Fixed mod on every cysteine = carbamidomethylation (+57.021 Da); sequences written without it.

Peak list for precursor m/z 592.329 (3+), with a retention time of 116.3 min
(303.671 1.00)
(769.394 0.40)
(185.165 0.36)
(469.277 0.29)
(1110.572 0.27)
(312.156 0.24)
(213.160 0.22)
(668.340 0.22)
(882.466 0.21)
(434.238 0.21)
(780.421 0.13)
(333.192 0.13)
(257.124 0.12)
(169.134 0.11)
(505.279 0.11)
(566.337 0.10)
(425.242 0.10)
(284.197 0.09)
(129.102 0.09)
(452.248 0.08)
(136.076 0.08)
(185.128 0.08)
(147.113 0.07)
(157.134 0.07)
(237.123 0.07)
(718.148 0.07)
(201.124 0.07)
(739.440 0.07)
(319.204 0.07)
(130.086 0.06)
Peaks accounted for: y1+ at 147.113, y2+ at 333.192, y3+ at 434.238, y4+ at 505.279, y5+ at 668.340, y6+ at 769.394, y7+ at 882.466, y9+ at 1110.572, b2+ at 213.160, b3+ at 284.197, b5+ at 469.277, b6+ at 566.337, b8+ at 780.421, y1-H2O+ at 129.102, y1-NH3+ at 130.086, b5-NH3+ at 452.248, a2+ at 185.165, int AAN at 257.124, int PVD at 312.156, int PVDI at 425.242, imm(Y) at 136.076
Best match: LVAANPVDILTYATWK, 99%
Modified residues: none; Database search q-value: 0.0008; Protein: L-lactate dehydrogenase (ldh, P26283); Protein positions: 122-137; Organism: Streptococcus mutans; Neutral mass: 1773.965 Da; Stretches of unproven order: L1-V2, A4-N5

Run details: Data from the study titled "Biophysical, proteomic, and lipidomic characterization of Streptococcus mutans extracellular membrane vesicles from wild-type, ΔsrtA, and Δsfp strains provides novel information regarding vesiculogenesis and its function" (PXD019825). Taxon: Streptococcus mutans serotype C. Sample details: material: cytoplasmic membrane; medium: Terleckyj defined medium; genotype: wild type. The protease used was trypsin. The peptides were measured on Q Exactive HF.